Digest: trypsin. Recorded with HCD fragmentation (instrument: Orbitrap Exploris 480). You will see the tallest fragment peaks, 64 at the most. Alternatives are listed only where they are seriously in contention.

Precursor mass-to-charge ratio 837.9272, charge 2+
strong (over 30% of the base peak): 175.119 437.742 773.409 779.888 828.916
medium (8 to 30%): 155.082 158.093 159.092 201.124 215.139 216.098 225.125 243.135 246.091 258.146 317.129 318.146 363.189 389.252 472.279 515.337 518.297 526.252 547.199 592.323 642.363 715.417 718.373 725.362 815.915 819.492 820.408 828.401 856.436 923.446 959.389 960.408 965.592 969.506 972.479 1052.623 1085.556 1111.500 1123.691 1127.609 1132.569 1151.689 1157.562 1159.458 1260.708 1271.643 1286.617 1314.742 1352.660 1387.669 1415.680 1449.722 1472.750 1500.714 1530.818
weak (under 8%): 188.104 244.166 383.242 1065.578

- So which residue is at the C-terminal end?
  Arginine, i.e. R.

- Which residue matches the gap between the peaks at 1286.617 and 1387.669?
  The interval measures 101.052 and matches threonine (T), residue mass 101.048.

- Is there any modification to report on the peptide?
  None to report.

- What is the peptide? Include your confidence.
  EIGSWLDRAEETLR (99%)

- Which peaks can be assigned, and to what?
  158.093 -> y(1)-NH3, 159.092 -> Imm-W, 175.119 -> y(1), 215.139 -> a(2), 225.125 -> b(2)-H2O, 243.135 -> b(2), 258.146 -> IGS internal, 389.252 -> y(3), 437.742 -> y(7)(2+), 518.297 -> y(4), 718.373 -> y(6), 773.409 -> y(13)(2+), 828.916 -> precursor-H2O(2+), 972.479 -> y(8)-NH3, 1085.556 -> y(9)-NH3, 1157.562 -> b(10), 1271.643 -> y(10)-NH3, 1286.617 -> b(11), 1387.669 -> b(12)

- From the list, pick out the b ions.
  b2, b10, b11 and b12.